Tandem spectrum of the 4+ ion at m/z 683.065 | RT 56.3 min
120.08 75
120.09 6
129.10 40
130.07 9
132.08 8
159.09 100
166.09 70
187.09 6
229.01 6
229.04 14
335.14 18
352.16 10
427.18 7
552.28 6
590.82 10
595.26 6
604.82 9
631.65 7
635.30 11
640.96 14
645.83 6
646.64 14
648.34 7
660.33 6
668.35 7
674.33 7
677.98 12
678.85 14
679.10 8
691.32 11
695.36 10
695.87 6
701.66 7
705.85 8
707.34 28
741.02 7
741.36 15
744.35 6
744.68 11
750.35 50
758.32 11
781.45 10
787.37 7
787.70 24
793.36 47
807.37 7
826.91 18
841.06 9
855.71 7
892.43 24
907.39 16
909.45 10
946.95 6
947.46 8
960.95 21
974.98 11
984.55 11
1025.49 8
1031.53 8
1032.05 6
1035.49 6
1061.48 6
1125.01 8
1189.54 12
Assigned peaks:
159.09  immonium W
120.08  immonium F
166.09  y1
750.35  b19^3+
793.36  b20^3+
707.34  b18^3+
892.43  b15^2+
960.95  b16^2+
826.91  b14^2+
640.96  b16^3+
1189.54  b20^2+
984.55  b8
352.16  y2
604.82  b10^2+
705.85  b12^2+
1125.01  b19^2+
648.34  b11^2+
Shortlist:
1) KEIRSQLESHSDQNMHQAEEWF: 99%
Modified residues: none | Molecular formula: C116H173N35O40S | Calculated mass: 2728.2300 Da | Share of listed intensity explained: 53% | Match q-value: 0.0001 | Protein's organism: Homo sapiens | Precursor neutral mass: 2728.231 Da | Residues the ladder does not order: K1-E8, S9-H10, Q13-N14, Q17-A18

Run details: Derived from Homo sapiens. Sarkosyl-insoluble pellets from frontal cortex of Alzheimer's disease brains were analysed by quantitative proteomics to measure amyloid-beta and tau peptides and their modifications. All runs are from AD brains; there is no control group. Experimental condition: material: frontal cortex; clinical group: Alzheimer's disease. Digestion protease: Lys-N. Acquired on Orbitrap Eclipse with HCD.